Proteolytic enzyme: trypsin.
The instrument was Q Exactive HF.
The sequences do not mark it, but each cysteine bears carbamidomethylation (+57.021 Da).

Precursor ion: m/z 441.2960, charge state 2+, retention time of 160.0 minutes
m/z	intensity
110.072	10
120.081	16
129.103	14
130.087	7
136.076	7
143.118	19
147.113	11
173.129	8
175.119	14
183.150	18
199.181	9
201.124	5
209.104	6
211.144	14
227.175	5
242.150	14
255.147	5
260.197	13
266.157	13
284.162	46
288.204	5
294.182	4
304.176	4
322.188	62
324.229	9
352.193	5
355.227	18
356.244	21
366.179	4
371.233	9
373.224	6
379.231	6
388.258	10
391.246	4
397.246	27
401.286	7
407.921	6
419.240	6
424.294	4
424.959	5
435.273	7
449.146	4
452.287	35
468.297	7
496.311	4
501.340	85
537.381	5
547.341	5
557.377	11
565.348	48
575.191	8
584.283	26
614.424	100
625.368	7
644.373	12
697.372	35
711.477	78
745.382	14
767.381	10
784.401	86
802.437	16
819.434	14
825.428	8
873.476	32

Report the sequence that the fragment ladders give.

The neutral mass is 880.577 Da for the 2+ precursor at m/z 441.2960.

y ions: C-terminus first, starting mass water plus a proton (19.018):
y1 147.113: +128.095 = K
y2 260.197: +113.084 = L/I
y3 388.258: +128.061 = Q
y4 501.340: +113.082 = L/I
y5 614.424: +113.084 = L/I
y6 711.477: +97.053 = P
Subtracting the last y ion from MH+: 170.11 = a gap that may be A + V, or G + L/I (this step gives no order)

The steps fix [170.11 Da]PLLQLK, where a mass stands for residues that they leave open. L is written for L/I.

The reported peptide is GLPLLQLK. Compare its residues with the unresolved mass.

GL weighs 170.106, for the gap of 170.11.
The whole peptide comes to 880.575 Da, against 880.577 measured.

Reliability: 99%
Annotation: 147.113: y1 +K | 260.197: y2 +L | 388.258: y3 +Q | 501.340: y4 +L | 614.424: y5 +L | 711.477: y6 +P | 356.244: y6²⁺ | 129.103: y1-H2O | 130.087: y1-NH3 | 371.233: y3-NH3 | 143.118: a2 | 324.229: LPL internal | 452.287: PLLQ internal